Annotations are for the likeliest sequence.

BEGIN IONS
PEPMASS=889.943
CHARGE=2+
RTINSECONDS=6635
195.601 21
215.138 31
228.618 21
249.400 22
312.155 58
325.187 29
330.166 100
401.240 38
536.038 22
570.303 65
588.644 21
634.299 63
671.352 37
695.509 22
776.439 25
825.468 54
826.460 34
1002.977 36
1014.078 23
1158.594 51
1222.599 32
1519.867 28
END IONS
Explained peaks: 215.138: b2; 312.155: b3-18; 325.187: VQP internal; 330.166: b3; 570.303: y5-64; 634.299: y5; 671.352: y6-64; 1158.594: y11-64; 1222.599: y11
Rank 1: ITDVQPGAVYTPM[+15.9949]WGK, probability 90%
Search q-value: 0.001; From protein: Sepiapterin reductase (CT0609, Q8KES3); Position in protein: 183-198; Species: Chlorobaculum tepidum; Order not fixed by the main ion series: I1-T2, V4-Q5, P6-T11, P12-K16

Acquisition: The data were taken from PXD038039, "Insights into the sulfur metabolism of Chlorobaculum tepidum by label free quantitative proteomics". The sample under study is from Chlorobaculum tepidum TLS. Experimental condition: material: whole cell lysate; time: 40 hours post incubation. The peptides come from proteins digested with trypsin. The spectra were recorded with HCD fragmentation.